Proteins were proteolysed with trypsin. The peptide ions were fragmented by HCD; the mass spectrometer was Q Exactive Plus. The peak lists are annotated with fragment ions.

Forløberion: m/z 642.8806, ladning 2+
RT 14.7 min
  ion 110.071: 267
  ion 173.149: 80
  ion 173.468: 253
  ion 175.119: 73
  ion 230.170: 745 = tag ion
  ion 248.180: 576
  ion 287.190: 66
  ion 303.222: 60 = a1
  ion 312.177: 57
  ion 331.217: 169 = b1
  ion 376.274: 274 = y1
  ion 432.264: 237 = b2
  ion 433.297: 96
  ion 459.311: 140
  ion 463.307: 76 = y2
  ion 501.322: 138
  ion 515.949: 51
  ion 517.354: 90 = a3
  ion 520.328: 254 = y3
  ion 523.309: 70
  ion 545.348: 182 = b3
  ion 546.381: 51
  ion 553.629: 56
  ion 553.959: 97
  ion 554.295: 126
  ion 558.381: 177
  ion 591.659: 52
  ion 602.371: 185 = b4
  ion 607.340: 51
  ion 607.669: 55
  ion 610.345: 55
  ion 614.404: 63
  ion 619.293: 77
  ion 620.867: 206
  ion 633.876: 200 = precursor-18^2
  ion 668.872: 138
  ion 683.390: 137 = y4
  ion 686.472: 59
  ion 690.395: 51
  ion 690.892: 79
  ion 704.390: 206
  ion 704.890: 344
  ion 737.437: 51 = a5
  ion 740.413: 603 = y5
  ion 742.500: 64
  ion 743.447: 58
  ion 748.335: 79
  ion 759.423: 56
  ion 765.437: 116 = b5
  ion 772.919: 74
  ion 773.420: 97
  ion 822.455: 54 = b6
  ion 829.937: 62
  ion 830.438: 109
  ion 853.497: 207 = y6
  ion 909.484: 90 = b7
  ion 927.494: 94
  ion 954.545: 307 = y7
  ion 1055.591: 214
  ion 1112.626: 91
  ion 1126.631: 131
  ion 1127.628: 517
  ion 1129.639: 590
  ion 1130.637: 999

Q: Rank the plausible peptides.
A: (tmt)-TTIGYGSK(tmt) (firm, 99%)